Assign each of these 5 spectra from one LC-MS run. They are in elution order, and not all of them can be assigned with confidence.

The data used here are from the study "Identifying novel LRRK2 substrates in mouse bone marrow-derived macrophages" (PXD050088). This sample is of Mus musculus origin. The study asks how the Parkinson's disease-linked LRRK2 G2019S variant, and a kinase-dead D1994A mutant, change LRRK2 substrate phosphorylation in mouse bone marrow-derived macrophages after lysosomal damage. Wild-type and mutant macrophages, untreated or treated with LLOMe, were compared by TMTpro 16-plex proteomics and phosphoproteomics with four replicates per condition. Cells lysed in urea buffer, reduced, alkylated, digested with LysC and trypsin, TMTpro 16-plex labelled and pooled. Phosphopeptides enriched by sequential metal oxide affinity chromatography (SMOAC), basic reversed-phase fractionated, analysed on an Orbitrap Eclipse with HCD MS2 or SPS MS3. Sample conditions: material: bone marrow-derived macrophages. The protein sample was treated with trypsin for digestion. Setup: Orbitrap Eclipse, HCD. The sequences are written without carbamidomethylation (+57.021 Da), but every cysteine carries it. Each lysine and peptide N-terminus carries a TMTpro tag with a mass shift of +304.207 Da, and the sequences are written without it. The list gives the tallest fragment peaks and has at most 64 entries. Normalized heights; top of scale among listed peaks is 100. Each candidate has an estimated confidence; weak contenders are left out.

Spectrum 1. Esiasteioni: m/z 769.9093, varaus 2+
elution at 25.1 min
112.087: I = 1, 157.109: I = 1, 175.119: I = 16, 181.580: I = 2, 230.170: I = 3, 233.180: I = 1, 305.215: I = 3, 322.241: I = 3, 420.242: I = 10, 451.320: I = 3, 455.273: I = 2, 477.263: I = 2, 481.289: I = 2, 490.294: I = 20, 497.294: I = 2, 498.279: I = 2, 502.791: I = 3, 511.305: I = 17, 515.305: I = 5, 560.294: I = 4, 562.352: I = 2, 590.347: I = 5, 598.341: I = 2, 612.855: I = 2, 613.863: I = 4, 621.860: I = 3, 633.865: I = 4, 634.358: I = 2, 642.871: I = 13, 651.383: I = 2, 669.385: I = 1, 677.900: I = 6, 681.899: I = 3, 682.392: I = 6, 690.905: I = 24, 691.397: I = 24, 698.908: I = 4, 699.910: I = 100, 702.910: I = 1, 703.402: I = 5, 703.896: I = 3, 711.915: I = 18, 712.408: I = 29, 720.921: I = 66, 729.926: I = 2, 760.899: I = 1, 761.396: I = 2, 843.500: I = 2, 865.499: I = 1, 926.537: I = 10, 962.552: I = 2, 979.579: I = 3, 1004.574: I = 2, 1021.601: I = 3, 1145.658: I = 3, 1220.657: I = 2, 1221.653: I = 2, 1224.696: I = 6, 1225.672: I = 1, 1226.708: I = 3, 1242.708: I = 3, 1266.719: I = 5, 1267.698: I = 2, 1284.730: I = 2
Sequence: DGLPRT[+79.9663]PSRR [0.99]
Precursor mass error: -0.7 ppm
Matched intensity: 34%
Backbone bonds with an ion: 6 of 9
Organism: Mus musculus
Neutral mass: 1537.804 Da
Order not shown by the fragments: P4-R5, P7-R9
Peak assignments:
112.087: I = 1 = R-NH3 immonium, 157.109: I = 1 = y1-H2O, 175.119: I = 16 = y1, 181.580: I = 2 = ?, 230.170: I = 3 = ?, 233.180: I = 1 = ?, 305.215: I = 3 = cleaved tag, 322.241: I = 3 = ?, 420.242: I = 10 = b1, 451.320: I = 3 = ?, 455.273: I = 2 = ?, 477.263: I = 2 = b2, 481.289: I = 2 = ?, 490.294: I = 20 = ?, 497.294: I = 2 = y4-H2O, 498.279: I = 2 = y4-NH3, 502.791: I = 3 = ?, 511.305: I = 17 = y9-H3PO4^2, 515.305: I = 5 = y4, 560.294: I = 4 = y9^2, 562.352: I = 2 = a3, 590.347: I = 5 = b3, 598.341: I = 2 = y5-H3PO4, 612.855: I = 2 = ?, 613.863: I = 4 = ?, 621.860: I = 3 = ?, 633.865: I = 4 = b9-H3PO4^2, 634.358: I = 2 = ?, 642.871: I = 13 = ?, 651.383: I = 2 = ?, 669.385: I = 1 = b4-H2O, 677.900: I = 6 = ?, 681.899: I = 3 = ?, 682.392: I = 6 = ?, 690.905: I = 24 = ?, 691.397: I = 24 = ?, 698.908: I = 4 = ?, 699.910: I = 100 = ?, 702.910: I = 1 = ?, 703.402: I = 5 = ?, 703.896: I = 3 = ?, 711.915: I = 18 = ?, 712.408: I = 29 = ?, 720.921: I = 66 = precursor-H3PO4^2, 729.926: I = 2 = ?, 760.899: I = 1 = precursor-H2O^2, 761.396: I = 2 = precursor-NH3^2, 843.500: I = 2 = b5, 865.499: I = 1 = ?, 926.537: I = 10 = b6-H3PO4, 962.552: I = 2 = ?, 979.579: I = 3 = ?, 1004.574: I = 2 = ?, 1021.601: I = 3 = y9-H3PO4, 1145.658: I = 3 = ?, 1220.657: I = 2 = ?, 1221.653: I = 2 = ?, 1224.696: I = 6 = ?, 1225.672: I = 1 = ?, 1226.708: I = 3 = ?, 1242.708: I = 3 = ?, 1266.719: I = 5 = b9-H3PO4, 1267.698: I = 2 = ?, 1284.730: I = 2 = ?

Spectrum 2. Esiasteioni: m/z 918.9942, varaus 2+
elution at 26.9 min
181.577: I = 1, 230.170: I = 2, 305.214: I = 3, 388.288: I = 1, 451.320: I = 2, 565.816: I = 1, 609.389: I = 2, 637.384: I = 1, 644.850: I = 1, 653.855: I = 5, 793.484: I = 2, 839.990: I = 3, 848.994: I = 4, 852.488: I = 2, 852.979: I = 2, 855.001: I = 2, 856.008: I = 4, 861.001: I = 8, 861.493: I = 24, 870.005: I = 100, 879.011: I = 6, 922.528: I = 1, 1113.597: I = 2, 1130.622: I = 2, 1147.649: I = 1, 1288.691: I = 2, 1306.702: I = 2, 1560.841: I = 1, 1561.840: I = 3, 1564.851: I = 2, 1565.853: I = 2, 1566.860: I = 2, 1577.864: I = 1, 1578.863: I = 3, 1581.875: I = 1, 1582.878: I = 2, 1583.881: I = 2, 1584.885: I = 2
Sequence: SSLS[+79.9663]RERGEK [0.60] or S[+79.9663]SLSRERGEK [0.30] or SS[+79.9663]LSRERGEK [0.10]
The fragments leave the site open.
Organism: Mus musculus
Neutral mass: 1835.974 Da
Peak assignments (best match):
181.577: I = 1 = ?, 230.170: I = 2 = ?, 305.214: I = 3 = cleaved tag, 388.288: I = 1 = ?, 451.320: I = 2 = y1, 565.816: I = 1 = ?, 609.389: I = 2 = ?, 637.384: I = 1 = y3, 644.850: I = 1 = b9-H3PO4^2, 653.855: I = 5 = ?, 793.484: I = 2 = y4, 839.990: I = 3 = ?, 848.994: I = 4 = ?, 852.488: I = 2 = ?, 852.979: I = 2 = ?, 855.001: I = 2 = ?, 856.008: I = 4 = ?, 861.001: I = 8 = ?, 861.493: I = 24 = ?, 870.005: I = 100 = precursor-H3PO4^2, 879.011: I = 6 = ?, 922.528: I = 1 = y5, 1113.597: I = 2 = ?, 1130.622: I = 2 = ?, 1147.649: I = 1 = y7-H3PO4, 1288.691: I = 2 = b9-H3PO4, 1306.702: I = 2 = ?, 1560.841: I = 1 = ?, 1561.840: I = 3 = ?, 1564.851: I = 2 = ?, 1565.853: I = 2 = ?, 1566.860: I = 2 = ?, 1577.864: I = 1 = ?, 1578.863: I = 3 = ?, 1581.875: I = 1 = ?, 1582.878: I = 2 = ?, 1583.881: I = 2 = ?, 1584.885: I = 2 = ?

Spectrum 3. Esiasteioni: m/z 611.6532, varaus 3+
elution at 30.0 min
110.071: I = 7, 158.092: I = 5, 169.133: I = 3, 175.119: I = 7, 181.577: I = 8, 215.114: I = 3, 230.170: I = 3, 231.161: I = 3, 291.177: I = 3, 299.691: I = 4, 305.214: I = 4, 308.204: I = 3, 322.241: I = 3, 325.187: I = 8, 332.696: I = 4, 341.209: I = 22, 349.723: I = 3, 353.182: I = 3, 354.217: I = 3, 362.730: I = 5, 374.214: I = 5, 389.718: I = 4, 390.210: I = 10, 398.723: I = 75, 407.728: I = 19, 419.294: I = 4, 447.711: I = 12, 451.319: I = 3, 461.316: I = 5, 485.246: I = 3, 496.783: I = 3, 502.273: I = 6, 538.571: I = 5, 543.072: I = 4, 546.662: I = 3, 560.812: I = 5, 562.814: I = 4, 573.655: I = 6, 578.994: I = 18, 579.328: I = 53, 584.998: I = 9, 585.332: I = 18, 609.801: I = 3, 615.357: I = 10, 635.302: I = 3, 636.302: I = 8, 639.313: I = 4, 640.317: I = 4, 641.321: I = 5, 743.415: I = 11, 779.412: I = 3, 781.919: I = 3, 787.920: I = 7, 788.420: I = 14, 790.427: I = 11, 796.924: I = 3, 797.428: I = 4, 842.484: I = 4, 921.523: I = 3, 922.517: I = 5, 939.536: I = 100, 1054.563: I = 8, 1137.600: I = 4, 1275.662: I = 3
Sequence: RHT[+79.9663]DPVQLQAAGR [0.99]
Precursor mass error: -0.1 ppm
Matched intensity: 57%
Backbone bonds with an ion: 10 of 12
Organism: Mus musculus
Neutral mass: 1831.938 Da
Order not shown by the fragments: A10-G12
Peak assignments:
110.071: I = 7 = H immonium, 158.092: I = 5 = y1-NH3, 169.133: I = 3 = ?, 175.119: I = 7 = y1, 181.577: I = 8 = ?, 215.114: I = 3 = y2-NH3, 230.170: I = 3 = ?, 231.161: I = 3 = b1^2, 291.177: I = 3 = b2-NH3^2, 299.691: I = 4 = b2^2, 305.214: I = 4 = cleaved tag, 308.204: I = 3 = ?, 322.241: I = 3 = ?, 325.187: I = 8 = int. PVQ, 332.696: I = 4 = ?, 341.209: I = 22 = b3-H3PO4^2, 349.723: I = 3 = ?, 353.182: I = 3 = ?, 354.217: I = 3 = ?, 362.730: I = 5 = ?, 374.214: I = 5 = y4, 389.718: I = 4 = ?, 390.210: I = 10 = ?, 398.723: I = 75 = b4-H3PO4^2, 407.728: I = 19 = ?, 419.294: I = 4 = ?, 447.711: I = 12 = b4^2, 451.319: I = 3 = ?, 461.316: I = 5 = b1, 485.246: I = 3 = y5-NH3, 496.783: I = 3 = b6-H3PO4^2, 502.273: I = 6 = y5, 538.571: I = 5 = ?, 543.072: I = 4 = ?, 546.662: I = 3 = ?, 560.812: I = 5 = b7-H3PO4^2, 562.814: I = 4 = ?, 573.655: I = 6 = ?, 578.994: I = 18 = precursor-H3PO4^3, 579.328: I = 53 = ?, 584.998: I = 9 = ?, 585.332: I = 18 = ?, 609.801: I = 3 = b7^2, 615.357: I = 10 = y6, 635.302: I = 3 = ?, 636.302: I = 8 = ?, 639.313: I = 4 = ?, 640.317: I = 4 = ?, 641.321: I = 5 = ?, 743.415: I = 11 = y7, 779.412: I = 3 = ?, 781.919: I = 3 = ?, 787.920: I = 7 = ?, 788.420: I = 14 = ?, 790.427: I = 11 = ?, 796.924: I = 3 = ?, 797.428: I = 4 = ?, 842.484: I = 4 = y8, 921.523: I = 3 = ?, 922.517: I = 5 = y9-NH3, 939.536: I = 100 = y9, 1054.563: I = 8 = y10, 1137.600: I = 4 = y11-H3PO4, 1275.662: I = 3 = ?

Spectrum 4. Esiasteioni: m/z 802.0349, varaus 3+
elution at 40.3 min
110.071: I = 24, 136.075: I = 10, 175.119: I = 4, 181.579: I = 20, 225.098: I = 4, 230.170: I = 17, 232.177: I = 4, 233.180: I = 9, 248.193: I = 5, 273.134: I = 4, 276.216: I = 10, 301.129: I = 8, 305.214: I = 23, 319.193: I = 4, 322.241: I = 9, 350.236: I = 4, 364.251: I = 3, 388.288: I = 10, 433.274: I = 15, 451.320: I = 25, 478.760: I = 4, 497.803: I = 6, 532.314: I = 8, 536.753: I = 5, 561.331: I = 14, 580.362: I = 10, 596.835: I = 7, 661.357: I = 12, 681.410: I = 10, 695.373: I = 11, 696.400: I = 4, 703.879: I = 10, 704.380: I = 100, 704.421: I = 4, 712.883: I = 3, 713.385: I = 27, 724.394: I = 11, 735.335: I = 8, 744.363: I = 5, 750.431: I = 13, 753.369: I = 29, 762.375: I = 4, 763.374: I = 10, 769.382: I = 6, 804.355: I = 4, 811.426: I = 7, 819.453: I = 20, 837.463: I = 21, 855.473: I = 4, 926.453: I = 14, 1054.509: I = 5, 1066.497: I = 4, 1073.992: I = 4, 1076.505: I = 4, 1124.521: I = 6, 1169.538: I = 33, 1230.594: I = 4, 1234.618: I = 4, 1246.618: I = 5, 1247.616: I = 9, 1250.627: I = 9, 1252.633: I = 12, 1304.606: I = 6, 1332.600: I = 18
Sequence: QQYSDQDYHSS[+79.9663]TEK [0.85] or QQYSDQDYHS[+79.9663]STEK [0.10]
The fragments leave the site open.
Precursor mass error: -2.0 ppm
Matched intensity: 39%
Backbone bonds with an ion: 12 of 13
Organism: Mus musculus
Neutral mass: 2403.083 Da
Order not shown by the fragments: S10-S11
Peak assignments (best match):
110.071: I = 24 = H immonium, 136.075: I = 10 = Y immonium, 175.119: I = 4 = ?, 181.579: I = 20 = ?, 225.098: I = 4 = ?, 230.170: I = 17 = ?, 232.177: I = 4 = ?, 233.180: I = 9 = ?, 248.193: I = 5 = ?, 273.134: I = 4 = ?, 276.216: I = 10 = ?, 301.129: I = 8 = ?, 305.214: I = 23 = cleaved tag, 319.193: I = 4 = ?, 322.241: I = 9 = ?, 350.236: I = 4 = ?, 364.251: I = 3 = ?, 388.288: I = 10 = ?, 433.274: I = 15 = b1, 451.320: I = 25 = y1, 478.760: I = 4 = ?, 497.803: I = 6 = ?, 532.314: I = 8 = ?, 536.753: I = 5 = y6^2, 561.331: I = 14 = b2, 580.362: I = 10 = y2, 596.835: I = 7 = ?, 661.357: I = 12 = ?, 681.410: I = 10 = y3, 695.373: I = 11 = ?, 696.400: I = 4 = a3, 703.879: I = 10 = ?, 704.380: I = 100 = ?, 704.421: I = 4 = ?, 712.883: I = 3 = ?, 713.385: I = 27 = ?, 724.394: I = 11 = b3, 735.335: I = 8 = b9^2, 744.363: I = 5 = ?, 750.431: I = 13 = y4-H3PO4, 753.369: I = 29 = ?, 762.375: I = 4 = ?, 763.374: I = 10 = ?, 769.382: I = 6 = precursor-H3PO4^3, 804.355: I = 4 = ?, 811.426: I = 7 = b4, 819.453: I = 20 = ?, 837.463: I = 21 = y5-H3PO4, 855.473: I = 4 = ?, 926.453: I = 14 = b5, 1054.509: I = 5 = b6, 1066.497: I = 4 = ?, 1073.992: I = 4 = ?, 1076.505: I = 4 = ?, 1124.521: I = 6 = ?, 1169.538: I = 33 = b7, 1230.594: I = 4 = ?, 1234.618: I = 4 = ?, 1246.618: I = 5 = ?, 1247.616: I = 9 = ?, 1250.627: I = 9 = ?, 1252.633: I = 12 = ?, 1304.606: I = 6 = a8, 1332.600: I = 18 = b8

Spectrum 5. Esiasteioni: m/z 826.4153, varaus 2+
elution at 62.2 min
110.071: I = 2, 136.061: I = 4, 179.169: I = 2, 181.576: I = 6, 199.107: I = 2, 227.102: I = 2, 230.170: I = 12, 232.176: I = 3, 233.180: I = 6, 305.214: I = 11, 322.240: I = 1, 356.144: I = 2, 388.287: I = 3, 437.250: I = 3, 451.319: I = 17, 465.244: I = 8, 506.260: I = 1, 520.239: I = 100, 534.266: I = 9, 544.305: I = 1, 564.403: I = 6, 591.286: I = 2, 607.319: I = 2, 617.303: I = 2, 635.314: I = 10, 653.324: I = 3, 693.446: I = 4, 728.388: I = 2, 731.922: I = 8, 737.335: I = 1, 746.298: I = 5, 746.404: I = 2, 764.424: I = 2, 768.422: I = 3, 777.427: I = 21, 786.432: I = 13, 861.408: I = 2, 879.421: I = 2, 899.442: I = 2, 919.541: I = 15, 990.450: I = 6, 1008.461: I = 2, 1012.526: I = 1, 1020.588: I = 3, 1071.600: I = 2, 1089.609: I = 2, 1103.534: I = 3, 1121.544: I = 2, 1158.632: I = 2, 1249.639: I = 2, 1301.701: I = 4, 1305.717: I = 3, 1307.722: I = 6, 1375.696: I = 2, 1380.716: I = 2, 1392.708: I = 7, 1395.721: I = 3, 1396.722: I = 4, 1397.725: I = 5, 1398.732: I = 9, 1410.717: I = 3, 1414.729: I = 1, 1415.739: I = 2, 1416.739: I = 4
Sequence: CS[+79.9663]TPEEIK [0.95]
Precursor mass error: -1.5 ppm
Matched intensity: 32%
Backbone bonds with an ion: 6 of 7
Organism: Mus musculus
Neutral mass: 1650.816 Da
Order not shown by the fragments: P4-E5
Peak assignments:
110.071: I = 2 = ?, 136.061: I = 4 = ?, 179.169: I = 2 = ?, 181.576: I = 6 = ?, 199.107: I = 2 = ?, 227.102: I = 2 = ?, 230.170: I = 12 = ?, 232.176: I = 3 = ?, 233.180: I = 6 = ?, 305.214: I = 11 = cleaved tag, 322.240: I = 1 = ?, 356.144: I = 2 = int. PEE, 388.287: I = 3 = ?, 437.250: I = 3 = a1, 451.319: I = 17 = y1, 465.244: I = 8 = b1, 506.260: I = 1 = ?, 520.239: I = 100 = ?, 534.266: I = 9 = b2-H3PO4, 544.305: I = 1 = ?, 564.403: I = 6 = y2, 591.286: I = 2 = ?, 607.319: I = 2 = ?, 617.303: I = 2 = ?, 635.314: I = 10 = b3-H3PO4, 653.324: I = 3 = ?, 693.446: I = 4 = y3, 728.388: I = 2 = ?, 731.922: I = 8 = ?, 737.335: I = 1 = ?, 746.298: I = 5 = ?, 746.404: I = 2 = ?, 764.424: I = 2 = ?, 768.422: I = 3 = ?, 777.427: I = 21 = precursor-H3PO4^2, 786.432: I = 13 = ?, 861.408: I = 2 = b5-H3PO4, 879.421: I = 2 = ?, 899.442: I = 2 = ?, 919.541: I = 15 = y5, 990.450: I = 6 = b6-H3PO4, 1008.461: I = 2 = ?, 1012.526: I = 1 = ?, 1020.588: I = 3 = y6, 1071.600: I = 2 = ?, 1089.609: I = 2 = y7-H3PO4, 1103.534: I = 3 = b7-H3PO4, 1121.544: I = 2 = ?, 1158.632: I = 2 = ?, 1249.639: I = 2 = ?, 1301.701: I = 4 = ?, 1305.717: I = 3 = ?, 1307.722: I = 6 = ?, 1375.696: I = 2 = ?, 1380.716: I = 2 = ?, 1392.708: I = 7 = ?, 1395.721: I = 3 = ?, 1396.722: I = 4 = ?, 1397.725: I = 5 = ?, 1398.732: I = 9 = ?, 1410.717: I = 3 = ?, 1414.729: I = 1 = ?, 1415.739: I = 2 = ?, 1416.739: I = 4 = ?